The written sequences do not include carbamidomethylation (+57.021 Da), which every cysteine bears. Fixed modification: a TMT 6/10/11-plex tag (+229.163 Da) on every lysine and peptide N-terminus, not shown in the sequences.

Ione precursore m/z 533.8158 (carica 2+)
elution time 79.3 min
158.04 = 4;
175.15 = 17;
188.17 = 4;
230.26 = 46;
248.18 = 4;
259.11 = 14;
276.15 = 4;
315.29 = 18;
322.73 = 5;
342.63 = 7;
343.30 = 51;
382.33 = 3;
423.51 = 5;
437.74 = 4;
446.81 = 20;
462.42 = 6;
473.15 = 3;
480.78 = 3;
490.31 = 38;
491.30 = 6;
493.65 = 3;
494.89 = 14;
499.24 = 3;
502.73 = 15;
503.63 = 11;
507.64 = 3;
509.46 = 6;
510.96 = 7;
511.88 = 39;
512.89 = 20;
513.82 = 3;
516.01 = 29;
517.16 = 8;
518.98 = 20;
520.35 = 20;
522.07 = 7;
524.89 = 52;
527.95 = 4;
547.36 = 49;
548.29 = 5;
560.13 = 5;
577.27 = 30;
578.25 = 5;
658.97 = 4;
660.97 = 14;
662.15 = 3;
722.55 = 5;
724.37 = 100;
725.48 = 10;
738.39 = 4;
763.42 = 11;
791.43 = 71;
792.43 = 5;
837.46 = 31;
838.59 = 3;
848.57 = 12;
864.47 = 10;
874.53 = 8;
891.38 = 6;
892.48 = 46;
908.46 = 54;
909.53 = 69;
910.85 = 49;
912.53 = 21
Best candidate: LFGPFTR (confidence 99%)
Formula: C49[13C]4H80N11[15N]O11
Monoisotopic mass: 1065.6174 Da
Mass error: -0.3 ppm
Explained intensity: 50%
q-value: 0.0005
Protein match: Cytochrome b-245 light chain (CYBA, P13498)
Measured neutral mass: 1065.617 Da
Order not fixed by the main ion series: P4-F5
Marked peaks:
y6	724.37
b5	791.43
precursor-H2O++	524.89
b1	343.30
b3	547.36
b6	892.48
b2	490.31
y5	577.27
y4	520.35
a1	315.29
y1	175.15
y2-NH3	259.11
a5	763.42
y6 isotope	725.48
a6	864.47
b6-H2O	874.53
a2	462.42
b2 isotope	491.30
b5 isotope	792.43
y5 isotope	578.25
b3 isotope	548.29
y1-NH3	158.04
y2	276.15

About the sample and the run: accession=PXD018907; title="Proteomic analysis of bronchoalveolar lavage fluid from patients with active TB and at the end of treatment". The sample was sourced from Homo sapiens. Experimental condition: material: bronchoalveolar lavage fluid supernatant; mixed groups: active TB pretreatment and end of treatment in one TMT set; extract: albumin and IgG depleted, C18 StageTip fractionated peptides; fraction: fraction 9. Enzyme: trypsin. MS instrument: Orbitrap Fusion Lumos | fragmentation: CID. Fragment masses are of low resolution, good to about 0.5 m/z.